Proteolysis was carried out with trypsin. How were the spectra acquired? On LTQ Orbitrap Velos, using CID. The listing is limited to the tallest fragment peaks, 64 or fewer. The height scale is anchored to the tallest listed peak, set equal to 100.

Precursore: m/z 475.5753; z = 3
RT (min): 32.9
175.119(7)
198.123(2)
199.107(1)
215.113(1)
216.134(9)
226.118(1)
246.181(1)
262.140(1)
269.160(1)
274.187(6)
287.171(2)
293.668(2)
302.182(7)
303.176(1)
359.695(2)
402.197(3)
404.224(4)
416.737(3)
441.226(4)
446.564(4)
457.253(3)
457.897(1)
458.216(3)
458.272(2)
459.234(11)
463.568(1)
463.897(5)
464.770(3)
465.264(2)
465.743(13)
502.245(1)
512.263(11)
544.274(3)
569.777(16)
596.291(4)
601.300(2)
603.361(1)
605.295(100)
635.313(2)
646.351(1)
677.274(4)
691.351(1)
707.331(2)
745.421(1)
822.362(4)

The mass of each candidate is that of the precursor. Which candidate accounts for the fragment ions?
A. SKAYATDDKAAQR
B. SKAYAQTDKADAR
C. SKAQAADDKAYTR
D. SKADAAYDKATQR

D (SKADAAYDKATQR). b and y ions matched in the spectrum: 7 for A, 5 for B, 5 for C and 16 for D.

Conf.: 99%
Ions assigned: 175.119 (y1); 198.123 (b2-H2O); 199.107 (b2-NH3); 216.134 (b2); 269.160 (b3-H2O); 287.171 (b3); 293.668 (y5-NH3 2+); 302.182 (y5 2+); 303.176 (y2); 359.695 (y6 2+); 402.197 (b4); 404.224 (y3); 441.226 (y7 2+); 446.564 (y12 3+); 457.253 (y4-H2O); 502.245 (b10-H2O 2+); 512.263 (y9 2+); 544.274 (b6); 569.777 (y10 2+); 596.291 (y11-H2O 2+); 603.361 (y5); 605.295 (y11 2+); 707.331 (b7); 822.362 (b8)